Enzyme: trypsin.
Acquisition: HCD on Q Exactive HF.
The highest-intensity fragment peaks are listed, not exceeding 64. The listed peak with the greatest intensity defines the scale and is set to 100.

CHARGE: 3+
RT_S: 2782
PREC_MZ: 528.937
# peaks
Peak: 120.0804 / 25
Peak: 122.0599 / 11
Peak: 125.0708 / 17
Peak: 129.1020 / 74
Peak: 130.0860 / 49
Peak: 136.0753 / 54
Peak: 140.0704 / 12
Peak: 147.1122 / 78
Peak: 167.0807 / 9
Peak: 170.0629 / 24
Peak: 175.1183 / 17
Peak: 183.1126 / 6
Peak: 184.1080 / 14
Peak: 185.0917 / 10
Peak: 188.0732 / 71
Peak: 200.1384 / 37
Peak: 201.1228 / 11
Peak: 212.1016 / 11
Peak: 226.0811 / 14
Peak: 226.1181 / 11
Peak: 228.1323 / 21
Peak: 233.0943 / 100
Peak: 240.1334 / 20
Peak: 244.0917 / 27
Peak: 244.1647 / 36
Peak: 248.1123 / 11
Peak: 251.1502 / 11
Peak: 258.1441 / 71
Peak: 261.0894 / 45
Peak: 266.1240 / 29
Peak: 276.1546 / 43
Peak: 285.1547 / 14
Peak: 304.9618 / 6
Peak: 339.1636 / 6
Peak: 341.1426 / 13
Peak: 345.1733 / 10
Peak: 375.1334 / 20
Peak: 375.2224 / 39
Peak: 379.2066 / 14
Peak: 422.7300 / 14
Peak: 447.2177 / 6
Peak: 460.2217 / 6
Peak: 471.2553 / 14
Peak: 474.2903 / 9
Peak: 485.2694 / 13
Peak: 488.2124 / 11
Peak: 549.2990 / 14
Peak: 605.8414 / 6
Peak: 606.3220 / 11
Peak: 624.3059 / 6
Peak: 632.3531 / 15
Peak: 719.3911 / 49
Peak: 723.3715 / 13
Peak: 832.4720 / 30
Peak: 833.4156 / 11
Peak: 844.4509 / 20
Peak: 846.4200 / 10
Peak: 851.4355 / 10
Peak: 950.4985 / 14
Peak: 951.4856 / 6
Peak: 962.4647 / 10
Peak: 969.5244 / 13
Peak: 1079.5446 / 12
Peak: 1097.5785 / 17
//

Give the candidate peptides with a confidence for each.
1. MENIGAHLSSAVVEK | confident

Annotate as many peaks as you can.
[(129.1020, "y1-H2O"), (130.0860, "y1-NH3"), (147.1122, "y1"), (183.1126, "internal LS-H2O"), (200.1384, "internal NI-CO"), (201.1228, "internal LS"), (226.0811, "internal EN-H2O"), (228.1323, "internal NI"), (233.0943, "a2"), (244.0917, "internal EN"), (251.1502, "internal HL"), (258.1441, "y2-H2O"), (261.0894, "b2"), (266.1240, "internal GAH"), (276.1546, "y2"), (285.1547, "internal NIG"), (345.1733, "internal SSAV"), (375.1334, "b3"), (375.2224, "y3"), (379.2066, "internal IGAH"), (460.2217, "a4"), (474.2903, "y4"), (485.2694, "y9++"), (488.2124, "b4"), (549.2990, "y11++"), (605.8414, "y12++"), (632.3531, "y6"), (719.3911, "y7"), (832.4720, "y8"), (969.5244, "y9")]